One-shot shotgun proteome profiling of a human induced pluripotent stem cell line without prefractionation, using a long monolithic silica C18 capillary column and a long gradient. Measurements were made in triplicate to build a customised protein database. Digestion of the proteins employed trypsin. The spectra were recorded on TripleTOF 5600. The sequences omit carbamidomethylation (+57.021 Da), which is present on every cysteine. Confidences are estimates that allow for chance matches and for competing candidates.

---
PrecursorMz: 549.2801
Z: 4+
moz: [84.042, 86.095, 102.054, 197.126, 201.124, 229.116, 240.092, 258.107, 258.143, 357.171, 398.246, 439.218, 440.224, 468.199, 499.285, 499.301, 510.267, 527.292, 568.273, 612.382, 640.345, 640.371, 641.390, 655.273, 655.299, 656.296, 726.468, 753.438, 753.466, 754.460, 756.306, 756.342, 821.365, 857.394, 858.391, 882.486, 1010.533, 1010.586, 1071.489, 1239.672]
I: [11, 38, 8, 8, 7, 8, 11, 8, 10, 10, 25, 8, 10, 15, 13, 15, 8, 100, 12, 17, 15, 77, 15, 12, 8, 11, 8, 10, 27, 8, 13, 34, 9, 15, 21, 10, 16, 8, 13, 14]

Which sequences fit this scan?
  RIQEIIEQLDVTTSEYEK, high

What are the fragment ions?
527.292 b4
640.371 b5
86.095 L/I immonium
756.342 y6
753.466 b6
398.246 b3
612.382 a5
499.301 a4
857.394 y7
1071.489 y9
258.143 y2-18
102.054 E immonium
439.218 y3
510.267 b4-17
258.107 int(QE)
655.299 y5
201.124 int(VT)